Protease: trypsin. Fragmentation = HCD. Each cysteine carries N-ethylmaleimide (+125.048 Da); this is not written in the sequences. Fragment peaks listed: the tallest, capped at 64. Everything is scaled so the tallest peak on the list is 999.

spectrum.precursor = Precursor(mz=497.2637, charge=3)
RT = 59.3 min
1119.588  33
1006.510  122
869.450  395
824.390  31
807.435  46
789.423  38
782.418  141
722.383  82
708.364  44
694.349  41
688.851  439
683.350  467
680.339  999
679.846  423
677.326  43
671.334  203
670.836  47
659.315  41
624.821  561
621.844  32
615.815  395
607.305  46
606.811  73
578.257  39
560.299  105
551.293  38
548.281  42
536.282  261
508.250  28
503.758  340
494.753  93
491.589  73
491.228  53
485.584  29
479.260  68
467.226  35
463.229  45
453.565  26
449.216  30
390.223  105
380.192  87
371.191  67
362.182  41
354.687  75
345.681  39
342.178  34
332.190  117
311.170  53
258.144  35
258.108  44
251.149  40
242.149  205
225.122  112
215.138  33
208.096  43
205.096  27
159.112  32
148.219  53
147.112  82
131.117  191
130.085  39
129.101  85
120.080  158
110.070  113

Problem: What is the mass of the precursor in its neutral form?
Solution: A neutral mass of 1488.769 Da follows from (m/z − 1.00728) × 3.

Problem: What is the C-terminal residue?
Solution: Lysine, K.

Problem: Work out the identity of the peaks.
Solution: y1+ +K 147.112 | y3+ +GQ 332.190 | y4+ +F 479.260 | y5+ +G 536.282 | y6+ +F 683.350 | y6++ 342.178 | y7+ +V 782.418 | y8+ +S 869.450 | y9+ +H 1006.510 | y9++ 503.758 | y10+ +L 1119.588 | y10++ 560.299 | y11++ +E 624.821 | y12++ +Q 688.851 | b2+ +LQ 242.149 | b3+ +E 371.191 | b5++ +LH 311.170 | b6+ +S 708.364 | b6++ 354.687 | b7+ +V 807.435 | y1-H2O+ 129.101 | y1-NH3+ 130.085 | y2-NH3+ 258.144 | y9-H2O++ 494.753 | y10-H2O++ 551.293 | y11-H2O++ 615.815 | y12-H2O++ 679.846 | y12-NH3++ 680.339 | b2-NH3+ 225.122 | b6-H2O++ 345.681 | b7-H2O+ 789.423 | precursor-NH3+++ 491.589 | int. FG 205.096 | int. LH 251.149 | int. QE 258.108 | int. ELH-H2O 362.182 | int. ELH 380.192 | int. ELHS 467.226 | int. QELH 508.250 | imm(H) 110.070 | imm(F) 120.080

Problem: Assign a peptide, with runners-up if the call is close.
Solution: LQELHSVFGFGQK [near certain]

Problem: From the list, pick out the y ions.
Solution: y1, y3, y4, y5, y6, y7, y8, y9, y10, y11 and y12.